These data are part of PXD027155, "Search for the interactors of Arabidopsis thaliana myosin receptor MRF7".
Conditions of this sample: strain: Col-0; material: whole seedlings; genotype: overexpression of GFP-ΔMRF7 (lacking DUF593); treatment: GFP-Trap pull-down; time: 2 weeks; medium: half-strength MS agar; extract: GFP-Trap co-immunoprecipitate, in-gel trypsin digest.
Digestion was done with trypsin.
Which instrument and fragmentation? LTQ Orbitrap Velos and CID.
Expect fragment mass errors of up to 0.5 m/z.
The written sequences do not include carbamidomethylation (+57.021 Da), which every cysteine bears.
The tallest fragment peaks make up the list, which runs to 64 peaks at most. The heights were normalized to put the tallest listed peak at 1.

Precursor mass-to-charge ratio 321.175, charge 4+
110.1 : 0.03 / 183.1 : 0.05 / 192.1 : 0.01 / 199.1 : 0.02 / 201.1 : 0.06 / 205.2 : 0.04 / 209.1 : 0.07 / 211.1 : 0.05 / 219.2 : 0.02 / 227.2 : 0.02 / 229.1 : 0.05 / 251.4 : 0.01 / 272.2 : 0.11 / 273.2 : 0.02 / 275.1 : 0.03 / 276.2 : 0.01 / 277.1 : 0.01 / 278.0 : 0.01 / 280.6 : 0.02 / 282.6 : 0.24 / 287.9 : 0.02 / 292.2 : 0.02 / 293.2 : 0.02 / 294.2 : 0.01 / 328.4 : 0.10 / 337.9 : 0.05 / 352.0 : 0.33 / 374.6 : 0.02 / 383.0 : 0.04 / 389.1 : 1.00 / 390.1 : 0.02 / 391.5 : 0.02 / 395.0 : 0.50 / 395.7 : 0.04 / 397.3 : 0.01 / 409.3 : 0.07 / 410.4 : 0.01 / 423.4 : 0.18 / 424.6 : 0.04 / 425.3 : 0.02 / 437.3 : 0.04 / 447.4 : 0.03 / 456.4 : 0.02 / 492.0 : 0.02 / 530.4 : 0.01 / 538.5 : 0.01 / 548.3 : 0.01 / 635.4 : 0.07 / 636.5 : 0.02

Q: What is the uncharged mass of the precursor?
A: It comes to 1280.671 Da, via (m/z − 1.00728) × 4.

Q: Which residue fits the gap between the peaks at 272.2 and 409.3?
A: The residue matching the gap of 137.1 is histidine (H), residue mass 137.1.

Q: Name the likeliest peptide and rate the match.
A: VEAHPIPEHPR
Probability correct: 99%

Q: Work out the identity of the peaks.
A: 110.1 H immonium | 201.1 a(2) | 205.2 y(3)²⁺ | 211.1 b(2)-H2O | 229.1 b(2) | 272.2 y(2) | 282.6 y(7)³⁺ | 328.4 y(8)³⁺ | 352.0 y(9)³⁺ | 389.1 y(10)-H2O³⁺ | 395.0 y(10)³⁺ | 409.3 y(3) | 410.4 y(3) iso1 | 423.4 y(7)²⁺ | 492.0 y(8)²⁺ | 635.4 y(5) | 636.5 y(5) iso1

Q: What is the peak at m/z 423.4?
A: m/z 423.4 represents y(7)²⁺, namely the last 7 residues (PIPEHPR), charge 2+.

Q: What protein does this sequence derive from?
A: Geranylgeranyl diphosphate reductase, chloroplastic (CHLP, Q9CA67), residues 310 to 320.